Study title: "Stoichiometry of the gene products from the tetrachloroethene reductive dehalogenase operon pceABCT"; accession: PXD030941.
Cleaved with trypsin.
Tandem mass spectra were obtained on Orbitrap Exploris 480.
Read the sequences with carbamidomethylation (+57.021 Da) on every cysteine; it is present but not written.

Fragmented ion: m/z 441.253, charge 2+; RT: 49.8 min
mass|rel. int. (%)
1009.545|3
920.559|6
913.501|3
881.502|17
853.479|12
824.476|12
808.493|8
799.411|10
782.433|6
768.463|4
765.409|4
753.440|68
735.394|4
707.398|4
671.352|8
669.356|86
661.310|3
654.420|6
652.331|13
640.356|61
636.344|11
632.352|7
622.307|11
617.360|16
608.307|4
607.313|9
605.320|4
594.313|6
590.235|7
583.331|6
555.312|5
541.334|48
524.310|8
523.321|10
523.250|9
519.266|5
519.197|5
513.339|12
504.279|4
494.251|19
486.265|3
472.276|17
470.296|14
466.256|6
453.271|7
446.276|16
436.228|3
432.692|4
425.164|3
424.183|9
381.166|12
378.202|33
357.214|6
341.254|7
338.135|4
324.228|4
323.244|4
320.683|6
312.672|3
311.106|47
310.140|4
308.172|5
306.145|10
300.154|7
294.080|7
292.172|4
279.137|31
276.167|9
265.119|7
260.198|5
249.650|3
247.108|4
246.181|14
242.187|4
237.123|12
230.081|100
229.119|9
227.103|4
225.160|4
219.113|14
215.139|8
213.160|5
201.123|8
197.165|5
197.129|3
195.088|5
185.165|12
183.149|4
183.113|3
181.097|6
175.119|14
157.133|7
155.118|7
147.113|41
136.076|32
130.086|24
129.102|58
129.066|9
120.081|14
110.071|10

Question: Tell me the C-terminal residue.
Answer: K, that is, lysine.

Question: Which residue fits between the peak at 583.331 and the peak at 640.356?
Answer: The match is glycine (G): gap 57.025, residue mass 57.021.

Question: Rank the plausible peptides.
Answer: GALGHWIK
Chance of being right: 0.85
Competing matches: GALGHWLK, probability 0.10

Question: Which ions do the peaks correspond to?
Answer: 110.071: Imm-H | 129.066: b2 | 129.102: y1-H2O | 130.086: y1-NH3 | 147.113: y1 | 242.187: y2-H2O | 260.198: y2 | 292.172: y4++ | 308.172: LGH internal | 320.683: y5++ | 381.166: GHW internal | 436.228: b5 | 446.276: y3 | 494.251: LGHW internal | 583.331: y4 | 594.313: a6 | 622.307: b6 | 640.356: y5 | 707.398: a7 | 735.394: b7 | 753.440: y6 | 824.476: y7 | 881.502: p

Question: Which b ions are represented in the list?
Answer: b2, b5, b6 and b7.

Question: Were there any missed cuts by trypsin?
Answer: It has none.

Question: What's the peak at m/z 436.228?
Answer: The identity of the m/z 436.228 peak is b5: the first 5 residues (GALGH), charge 1+.